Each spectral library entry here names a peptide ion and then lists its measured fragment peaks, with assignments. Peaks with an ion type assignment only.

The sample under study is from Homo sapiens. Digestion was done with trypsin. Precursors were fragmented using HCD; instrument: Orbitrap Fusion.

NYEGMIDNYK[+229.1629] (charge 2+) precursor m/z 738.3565
102.055 -- 6 imm(E)
104.053 -- 7 imm(M)
136.076 -- 24 imm(Y)
187.071 -- 5 internal EG
189.069 -- 3 internal GM
230.170 -- 44 cleaved tag
250.119 -- 68 a2
261.087 -- 13 b2-NH3
265.118 -- 3 internal YE-CO
278.113 -- 33 b2
293.113 -- 4 internal YE
300.101 -- 4 internal EGM-H2O
318.112 -- 7 internal EGM
350.135 -- 9 internal YEG
376.276 -- 56 y1
389.146 -- 3 b3-H2O
390.129 -- 7 b3-NH3
407.156 -- 21 b3
446.169 -- 4 b4-H2O
447.150 -- 11 b4-NH3
464.178 -- 16 b4
539.339 -- 37 y2
595.221 -- 5 b5
636.356 -- 5 y3-NH3
653.383 -- 60 y3
750.400 -- 4 y4-H2O
751.384 -- 11 y4-NH3
768.410 -- 100 y4
864.473 -- 5 y5-NH3
881.494 -- 61 y5
1012.535 -- 15 y6
1051.544 -- 3 y7-H2O
1052.532 -- 5 y7-NH3
1069.556 -- 56 y7
1180.589 -- 7 y8-H2O
1198.599 -- 25 y8
ID confidence: near certain

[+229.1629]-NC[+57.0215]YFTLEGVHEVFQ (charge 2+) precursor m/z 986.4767
110.071 -- 63 imm(H)
120.080 -- 6 imm(F)
136.075 -- 3 imm(Y)
147.076 -- 5 y1
229.117 -- 2 internal EV
230.170 -- 24 cleaved tag
239.114 -- 7 internal HE-CO
249.098 -- 6 internal HE-H2O
267.109 -- 21 internal HE
294.145 -- 6 y2
300.155 -- 2 internal LEG
344.212 -- 5 b1
348.166 -- 10 internal VHE-H2O
366.177 -- 16 internal VHE
423.198 -- 10 internal EGVH
476.249 -- 3 a2
504.243 -- 8 b2
513.243 -- 4 internal HEVF
639.311 -- 4 a3
659.315 -- 14 y5
667.309 -- 11 b3
716.846 -- 8 b10-H2O++
725.854 -- 66 b10++
781.371 -- 8 b11-H2O++
790.375 -- 100 b11++
814.376 -- 22 b4
830.903 -- 4 b12-H2O++
839.908 -- 22 b12++
887.430 -- 3 a5
897.414 -- 9 b5-H2O
913.448 -- 5 b13++
913.945 -- 8 b13++ isotope
915.424 -- 32 b5
1000.514 -- 4 a6
1010.495 -- 3 b6-H2O
1028.508 -- 18 b6
1129.558 -- 4 a7
1157.548 -- 37 b7
1197.546 -- 3 b8-NH3
1214.571 -- 71 b8
1285.645 -- 20 a9
1295.629 -- 3 b9-H2O
1296.615 -- 3 b9-NH3
1313.639 -- 91 b9
1451.695 -- 3 y12-NH3
ID confidence: near certain

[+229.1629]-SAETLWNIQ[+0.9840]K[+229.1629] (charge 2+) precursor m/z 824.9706
159.092 -- 4 imm(W)
230.170 -- 100 cleaved tag
289.207 -- 8 a1
317.202 -- 32 b1
360.244 -- 5 a2
376.276 -- 95 y1
388.239 -- 12 b2
489.288 -- 8 a3
505.319 -- 30 y2
517.282 -- 38 b3
590.336 -- 5 a4
600.320 -- 4 b4-H2O
618.331 -- 40 b4
618.403 -- 19 y3
703.417 -- 10 a5
713.406 -- 8 b5-H2O
731.415 -- 49 b5
732.448 -- 39 y4
815.963 -- 41 precursor-H2O++
816.462 -- 49 precursor-NH3++
889.498 -- 7 a6
917.495 -- 27 b6
918.524 -- 46 y5
1132.659 -- 19 y7
1144.622 -- 18 b8
1261.703 -- 8 y8
1332.731 -- 13 y9
ID confidence: near certain